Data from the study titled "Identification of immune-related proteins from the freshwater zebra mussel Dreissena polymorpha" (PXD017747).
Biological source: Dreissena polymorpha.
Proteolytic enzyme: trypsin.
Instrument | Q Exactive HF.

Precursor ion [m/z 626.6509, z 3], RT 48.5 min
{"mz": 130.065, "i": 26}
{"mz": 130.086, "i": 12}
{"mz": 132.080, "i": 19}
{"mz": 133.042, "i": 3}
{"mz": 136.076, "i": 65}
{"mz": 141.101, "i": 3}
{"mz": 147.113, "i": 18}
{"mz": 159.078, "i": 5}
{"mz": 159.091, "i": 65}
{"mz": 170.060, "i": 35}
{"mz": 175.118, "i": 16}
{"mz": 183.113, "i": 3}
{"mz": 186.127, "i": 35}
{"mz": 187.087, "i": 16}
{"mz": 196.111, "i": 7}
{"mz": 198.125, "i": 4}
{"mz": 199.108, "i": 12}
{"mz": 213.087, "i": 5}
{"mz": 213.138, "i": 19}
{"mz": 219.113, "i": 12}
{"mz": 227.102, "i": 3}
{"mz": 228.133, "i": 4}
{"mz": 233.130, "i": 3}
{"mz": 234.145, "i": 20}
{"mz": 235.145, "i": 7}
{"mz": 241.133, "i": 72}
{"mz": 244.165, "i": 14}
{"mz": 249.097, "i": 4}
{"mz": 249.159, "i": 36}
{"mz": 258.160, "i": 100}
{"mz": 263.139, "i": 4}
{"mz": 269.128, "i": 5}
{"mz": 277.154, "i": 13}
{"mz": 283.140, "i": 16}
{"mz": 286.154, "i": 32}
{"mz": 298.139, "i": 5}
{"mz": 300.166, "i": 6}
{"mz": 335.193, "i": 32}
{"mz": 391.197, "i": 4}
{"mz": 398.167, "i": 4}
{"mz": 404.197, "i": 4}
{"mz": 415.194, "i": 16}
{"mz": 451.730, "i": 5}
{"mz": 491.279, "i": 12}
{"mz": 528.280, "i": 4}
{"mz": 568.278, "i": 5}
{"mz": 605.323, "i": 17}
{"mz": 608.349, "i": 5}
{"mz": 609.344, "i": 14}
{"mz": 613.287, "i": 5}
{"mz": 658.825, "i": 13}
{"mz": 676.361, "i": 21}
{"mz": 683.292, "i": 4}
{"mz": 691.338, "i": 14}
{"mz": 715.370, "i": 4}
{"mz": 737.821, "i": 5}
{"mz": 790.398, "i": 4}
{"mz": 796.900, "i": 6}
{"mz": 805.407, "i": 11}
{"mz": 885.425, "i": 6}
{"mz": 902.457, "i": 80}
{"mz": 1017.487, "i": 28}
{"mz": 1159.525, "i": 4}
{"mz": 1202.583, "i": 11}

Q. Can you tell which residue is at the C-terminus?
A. K, lysine.

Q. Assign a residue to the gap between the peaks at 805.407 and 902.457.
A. It works out to 97.050, which fits proline (P) (residue mass 97.053).

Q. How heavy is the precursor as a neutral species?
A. Neutral mass = 3 × (m/z − 1.00728) = 1876.931 Da.

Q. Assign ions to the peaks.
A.
* 147.113 = y1
* 234.145 = y2
* 335.193 = y3
* 491.279 = y5
* 605.323 = y6
* 676.361 = y7
* 805.407 = y8
* 902.457 = y9
* 451.730 = y9 2+
* 1017.487 = y10
* 658.825 = y13 2+
* 715.370 = y14 2+
* 796.900 = y15 2+
* 286.154 = b2
* 1202.583 = b10
* 130.086 = y1-NH3
* 885.425 = y9-NH3
* 258.160 = a2
* 199.108 = internal PE-CO
* 213.087 = internal DP
* 227.102 = internal PE
* 228.133 = internal LN
* 235.145 = internal VY-CO
* 249.159 = internal YL-CO
* 263.139 = internal VY
* 277.154 = internal YL
* 298.139 = internal PEA
* 300.166 = internal NGK
* 391.197 = internal YLN
* 415.194 = internal NGKD
* 136.076 = imm Y
* 159.091 = imm W

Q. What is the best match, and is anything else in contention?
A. WVYLNGKDPEANGVTSK (secure, 99%)

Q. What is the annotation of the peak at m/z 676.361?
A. Ion: y7. m/z: 676.361. Corresponds to the last 7 residues (ANGVTSK), charge 1+.

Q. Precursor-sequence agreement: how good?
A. -0.6 ppm, based on a calculated m/z of 626.6513.

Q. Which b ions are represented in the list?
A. b2 and b10.

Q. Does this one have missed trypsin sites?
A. Yes; the enzyme missed 1, after K7.